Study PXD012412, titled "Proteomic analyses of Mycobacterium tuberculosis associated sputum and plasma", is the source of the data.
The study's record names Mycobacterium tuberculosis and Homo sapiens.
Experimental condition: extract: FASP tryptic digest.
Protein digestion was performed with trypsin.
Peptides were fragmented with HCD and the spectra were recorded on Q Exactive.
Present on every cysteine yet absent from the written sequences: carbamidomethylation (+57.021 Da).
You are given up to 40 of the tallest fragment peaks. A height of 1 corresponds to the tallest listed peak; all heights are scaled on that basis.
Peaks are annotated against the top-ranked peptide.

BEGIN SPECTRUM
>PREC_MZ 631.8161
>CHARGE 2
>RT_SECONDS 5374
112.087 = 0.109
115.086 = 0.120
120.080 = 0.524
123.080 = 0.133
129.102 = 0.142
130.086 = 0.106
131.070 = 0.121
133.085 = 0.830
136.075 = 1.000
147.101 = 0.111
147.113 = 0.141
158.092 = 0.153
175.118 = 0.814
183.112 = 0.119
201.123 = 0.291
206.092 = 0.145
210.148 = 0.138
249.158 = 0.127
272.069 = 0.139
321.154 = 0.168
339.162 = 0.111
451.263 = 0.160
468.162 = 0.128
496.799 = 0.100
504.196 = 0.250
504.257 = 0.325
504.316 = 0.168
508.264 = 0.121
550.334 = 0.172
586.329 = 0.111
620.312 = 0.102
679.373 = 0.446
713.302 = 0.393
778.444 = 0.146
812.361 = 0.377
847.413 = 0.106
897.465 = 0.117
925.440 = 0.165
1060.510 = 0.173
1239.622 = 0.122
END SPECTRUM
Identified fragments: {"175.12": "y1", "451.26": "y3", "550.33": "y4", "679.37": "y5", "778.44": "y6", "272.07": "b2", "713.30": "b6", "812.36": "b7", "925.44": "b8", "158.09": "y1-NH3", "321.15": "y2-NH3", "468.16": "b4-NH3", "112.09": "imm R-NH3", "136.08": "imm Y"}
First choice: CQ[Ammonia-loss]GRVEVLYR, fair
Measured neutral mass: 1261.618 Da